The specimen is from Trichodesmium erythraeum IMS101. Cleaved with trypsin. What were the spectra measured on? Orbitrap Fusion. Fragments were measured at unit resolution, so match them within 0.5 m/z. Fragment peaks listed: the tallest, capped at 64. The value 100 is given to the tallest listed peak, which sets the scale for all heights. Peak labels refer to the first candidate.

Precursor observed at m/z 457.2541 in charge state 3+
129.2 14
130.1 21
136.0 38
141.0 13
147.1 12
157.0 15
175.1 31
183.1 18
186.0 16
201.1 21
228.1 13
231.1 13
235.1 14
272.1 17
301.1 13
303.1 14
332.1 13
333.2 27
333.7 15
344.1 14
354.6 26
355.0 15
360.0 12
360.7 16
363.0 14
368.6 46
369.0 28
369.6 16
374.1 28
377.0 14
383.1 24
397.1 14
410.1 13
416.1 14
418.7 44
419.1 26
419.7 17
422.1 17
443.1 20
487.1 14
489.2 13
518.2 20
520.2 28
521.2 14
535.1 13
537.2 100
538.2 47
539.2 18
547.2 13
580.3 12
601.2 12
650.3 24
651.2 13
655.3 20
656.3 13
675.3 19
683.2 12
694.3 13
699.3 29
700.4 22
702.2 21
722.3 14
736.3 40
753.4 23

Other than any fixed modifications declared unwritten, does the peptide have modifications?
No modification to report.

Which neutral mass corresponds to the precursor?
1368.740 Da = 3 × (m/z − 1.00728).

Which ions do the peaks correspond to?
175.1 -> y1 +R, 303.1 -> y2 +Q, 374.1 -> y3 +A, 537.2 -> y4 +Y, 650.3 -> y5 +L, 186.0 -> b3^2 +KEL, 518.2 -> b4 +F, 360.7 -> b6^2 +TT, 157.0 -> y1-18, 520.2 -> y4-17, 136.0 -> imm Y, 538.2 -> y4 iso1, 651.2 -> y5 iso1

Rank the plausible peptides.
KELFTTLYAQR (99%)

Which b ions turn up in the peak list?
b3, b4 and b6.

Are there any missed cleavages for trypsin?
Yes; the enzyme missed 1, after K1.

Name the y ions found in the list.
y1, y2, y3, y4 and y5.

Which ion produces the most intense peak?
At m/z 537.2 the ion is y4, which denotes the last 4 residues (YAQR), charge 1+.